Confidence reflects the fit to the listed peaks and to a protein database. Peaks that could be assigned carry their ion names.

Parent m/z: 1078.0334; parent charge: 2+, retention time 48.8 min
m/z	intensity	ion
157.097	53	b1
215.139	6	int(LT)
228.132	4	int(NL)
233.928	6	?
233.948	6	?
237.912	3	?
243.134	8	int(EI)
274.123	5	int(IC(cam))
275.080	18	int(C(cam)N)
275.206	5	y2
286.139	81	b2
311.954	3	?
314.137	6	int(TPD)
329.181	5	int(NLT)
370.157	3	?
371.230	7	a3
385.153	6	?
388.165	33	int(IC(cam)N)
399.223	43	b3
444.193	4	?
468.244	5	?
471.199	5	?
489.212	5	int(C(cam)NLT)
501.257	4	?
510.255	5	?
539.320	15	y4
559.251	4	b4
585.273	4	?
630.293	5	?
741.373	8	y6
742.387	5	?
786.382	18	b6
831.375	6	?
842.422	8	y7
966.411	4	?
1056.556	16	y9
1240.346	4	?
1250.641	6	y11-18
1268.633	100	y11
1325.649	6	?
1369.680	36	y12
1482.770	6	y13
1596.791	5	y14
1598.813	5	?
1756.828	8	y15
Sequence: (carb)-LEIC(cam)NLTPDTLTSDTYKK, probability 99%
Molecular formula: C92H151N23O34S | Monoisotopic mass: 2154.0515 Da | Explained intensity: 85% | Bonds covered: 12 of 17 | Protein's organism: Homo sapiens

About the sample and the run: Species sampled: Homo sapiens. Experimental condition: material: lung tissue; clinical group: adjacent non-tumor lung; method: label-free LC-MS/MS, Q Exactive, basic reversed-phase fractionation; fraction: bRPLC fraction 10. The proteins had been digested by trypsin. Fragmentation type: HCD.